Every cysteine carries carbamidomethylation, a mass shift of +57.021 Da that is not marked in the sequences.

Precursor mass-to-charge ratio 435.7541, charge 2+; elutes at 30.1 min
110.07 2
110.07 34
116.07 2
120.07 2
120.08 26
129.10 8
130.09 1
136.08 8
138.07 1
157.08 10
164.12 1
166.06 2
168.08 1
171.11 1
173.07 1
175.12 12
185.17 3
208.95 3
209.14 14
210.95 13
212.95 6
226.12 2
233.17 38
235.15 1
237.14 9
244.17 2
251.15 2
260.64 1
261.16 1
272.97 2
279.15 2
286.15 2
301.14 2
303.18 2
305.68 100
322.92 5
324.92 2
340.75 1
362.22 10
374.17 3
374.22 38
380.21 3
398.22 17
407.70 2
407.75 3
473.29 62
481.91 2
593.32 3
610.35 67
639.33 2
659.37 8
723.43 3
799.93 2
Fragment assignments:
110.07: immonium H
120.08: immonium F
175.12: y(1)
209.14: int HV-CO
233.17: a(2)
237.14: int HV
251.15: int IH
261.16: b(2)
286.15: y(2)-NH3
303.18: y(2)
305.68: y(5)^2
362.22: y(6)^2
374.22: y(3)
380.21: b(3)-H2O
398.22: b(3)
473.29: y(4)
593.32: y(5)-NH3
610.35: y(5)
723.43: y(6)
Top candidate: FIHVAQR
P(correct): 0.99
Elemental formula: C40H63N13O9
Share of listed intensity explained: 80%
Species: Homo sapiens
Observed mass: 869.494 Da

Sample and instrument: The sample was prepared from Homo sapiens. Digested with trypsin. Tandem mass spectra were obtained by HCD.